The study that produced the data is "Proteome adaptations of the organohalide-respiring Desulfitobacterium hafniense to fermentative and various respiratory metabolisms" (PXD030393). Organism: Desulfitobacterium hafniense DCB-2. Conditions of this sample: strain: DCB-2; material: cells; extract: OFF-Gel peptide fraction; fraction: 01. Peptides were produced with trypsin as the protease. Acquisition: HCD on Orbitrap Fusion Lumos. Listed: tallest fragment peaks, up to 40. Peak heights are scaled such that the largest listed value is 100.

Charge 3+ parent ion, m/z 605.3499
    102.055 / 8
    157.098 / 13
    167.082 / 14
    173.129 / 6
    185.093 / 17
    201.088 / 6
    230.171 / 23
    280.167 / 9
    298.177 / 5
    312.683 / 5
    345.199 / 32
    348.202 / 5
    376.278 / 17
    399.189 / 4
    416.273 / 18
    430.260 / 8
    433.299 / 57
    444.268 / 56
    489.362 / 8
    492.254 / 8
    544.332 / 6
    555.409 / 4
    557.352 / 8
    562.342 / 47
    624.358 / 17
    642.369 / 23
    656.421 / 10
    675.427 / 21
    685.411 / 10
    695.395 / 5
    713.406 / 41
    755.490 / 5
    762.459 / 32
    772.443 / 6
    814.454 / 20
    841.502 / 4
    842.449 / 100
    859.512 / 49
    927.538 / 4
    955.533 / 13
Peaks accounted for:
ion	m/z
E immonium	102.06
int PS-CO	157.10
int PS-H2O	167.08
int PS	185.09
int AE	201.09
tag ion	230.17
int VPT-H2O	280.17
int VPT	298.18
b1	345.20
y1	376.28
int PTAE	399.19
a2	416.27
y6++	430.26
y2	433.30
b2	444.27
y3-H2O	544.33
y3	562.34
b4-H2O	624.36
b4	642.37
y4	675.43
a5	685.41
b5-H2O	695.40
b5	713.41
y5	762.46
a6	814.45
y6-H2O	841.50
b6	842.45
y6	859.51
a7	927.54
b7	955.53
Suggested sequence: [+229.1629]-DVPTAEIPSLQ[+0.9840]GK[+229.1629] - very strong
Mods: a TMT 6/10/11-plex tag on the N-terminus, deamidation on Q11 and a TMT 6/10/11-plex tag on K13
Chemical formula: C75[13C]8H138N16[15N]2O26
Calculated monoisotopic mass: 1813.0239 Da
Error: +2.2 ppm
Intensity explained: 91%
Bond coverage: 11 of 12
Organism: Desulfitobacterium hafniense
Neutral mass: 1813.028 Da